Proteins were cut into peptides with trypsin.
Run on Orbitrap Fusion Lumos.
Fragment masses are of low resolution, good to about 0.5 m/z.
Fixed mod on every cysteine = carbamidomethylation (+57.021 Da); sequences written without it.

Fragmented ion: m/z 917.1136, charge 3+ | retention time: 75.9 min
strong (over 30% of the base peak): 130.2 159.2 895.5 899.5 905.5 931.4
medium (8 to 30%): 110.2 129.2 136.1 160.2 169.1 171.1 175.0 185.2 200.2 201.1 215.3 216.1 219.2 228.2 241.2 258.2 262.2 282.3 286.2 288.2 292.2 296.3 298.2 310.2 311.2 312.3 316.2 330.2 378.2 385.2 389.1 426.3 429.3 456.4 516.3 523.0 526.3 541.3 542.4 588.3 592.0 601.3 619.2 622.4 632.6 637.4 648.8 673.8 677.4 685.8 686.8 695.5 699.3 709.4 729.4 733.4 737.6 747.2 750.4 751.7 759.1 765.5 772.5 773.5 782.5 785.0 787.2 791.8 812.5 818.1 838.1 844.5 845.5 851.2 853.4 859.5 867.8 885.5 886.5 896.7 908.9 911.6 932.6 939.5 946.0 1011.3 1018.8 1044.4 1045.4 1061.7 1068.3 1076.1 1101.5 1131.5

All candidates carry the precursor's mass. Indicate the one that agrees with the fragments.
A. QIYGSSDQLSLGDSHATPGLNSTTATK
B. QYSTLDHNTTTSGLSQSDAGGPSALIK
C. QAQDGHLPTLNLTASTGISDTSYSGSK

Candidate C.

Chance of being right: 99%
Assignments: 110.2 is imm(H), 129.2 is y_1-H2O, 130.2 is y_1-NH3, 136.1 is imm(Y), 200.2 is b_2, 216.1 is y_2-H2O, 310.2 is b_3-H2O, 378.2 is y_4, 541.3 is y_5, 588.3 is b_11++, 637.4 is b_6, 695.5 is b_13++, 729.4 is y_7, 733.4 is b_7-NH3, 750.4 is b_7, 853.4 is b_17++, 931.4 is y_9, 932.6 is y_9 isotope, 1011.3 is b_20++, 1061.7 is b_21++ or b_10, 1101.5 is y_11